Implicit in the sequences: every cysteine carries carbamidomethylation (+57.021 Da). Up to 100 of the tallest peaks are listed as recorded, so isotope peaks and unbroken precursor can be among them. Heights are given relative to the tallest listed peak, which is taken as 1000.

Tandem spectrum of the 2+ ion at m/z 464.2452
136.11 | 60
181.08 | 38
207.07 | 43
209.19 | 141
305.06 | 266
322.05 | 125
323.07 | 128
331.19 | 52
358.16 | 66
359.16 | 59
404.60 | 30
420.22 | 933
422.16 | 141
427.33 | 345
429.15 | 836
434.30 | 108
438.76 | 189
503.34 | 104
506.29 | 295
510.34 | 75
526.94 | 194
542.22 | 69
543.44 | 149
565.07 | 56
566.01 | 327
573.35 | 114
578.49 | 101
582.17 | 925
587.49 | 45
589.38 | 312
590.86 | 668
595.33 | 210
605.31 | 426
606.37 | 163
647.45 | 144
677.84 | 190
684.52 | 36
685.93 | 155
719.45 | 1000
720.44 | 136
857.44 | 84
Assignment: AHNVVTMR, probability 0.98
PTMs: none
Precursor error: +0.2 ppm
Cleavages seen: 4 of 7
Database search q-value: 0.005
Protein: Inter-alpha-trypsin inhibitor heavy chain H3 (ITIH3, Q06033)
Protein positions: 59-66
Termini: one end was not made by the enzyme
Residues the ladder does not order: V5-R8
Annotated peaks: 181.08 a(2); 209.19 b(2); 305.06 b(3)-H2O; 323.07 b(3); 422.16 b(4); 429.15 y(7)^2; 503.34 b(5)-H2O; 506.29 y(4); 587.49 y(5)-H2O; 605.31 y(5); 606.37 y(5)+i; 719.45 y(6); 720.44 y(6)+i

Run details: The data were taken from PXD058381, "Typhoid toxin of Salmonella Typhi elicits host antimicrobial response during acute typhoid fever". Material from Homo sapiens was analysed. Sample conditions: material: blood plasma, immunodepleted of 14 abundant proteins. The proteins had been digested by trypsin. Instrument and fragmentation method: LTQ Orbitrap Elite, CID. Fragment m/z values are accurate only to about 0.5.